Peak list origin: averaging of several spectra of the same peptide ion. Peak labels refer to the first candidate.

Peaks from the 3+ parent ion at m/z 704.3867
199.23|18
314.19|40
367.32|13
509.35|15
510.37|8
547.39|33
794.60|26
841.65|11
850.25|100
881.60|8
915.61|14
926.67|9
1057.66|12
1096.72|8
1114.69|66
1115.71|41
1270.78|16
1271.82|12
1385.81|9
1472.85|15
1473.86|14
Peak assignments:
ion	m/z
y5	547.39
y8	915.61
y10	1057.66
y11	1114.69
y13	1270.78
y14	1385.81
y15	1472.85
y17^2+	850.25
b3	314.19
y11-18	1096.72
b5-17	509.35
b9-17	881.60
b8 or y17-17^2+	841.65
y11 M+1	1115.71
y13 M+1	1271.82
y15 M+1	1473.86
Interpretation: QNAVLLSDGVGAALRVPESSK, 90%
Mods: none
Monoisotopic mass: 2110.1382 Da
Bond coverage: 9 of 20
Residues the ladder does not order: Q1-A3, G9-V10, L14-V16, P17-K21

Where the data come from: The sample was obtained from Zea mays. Method used for fragmentation: HCD. Expect fragment mass errors of up to 0.5 m/z.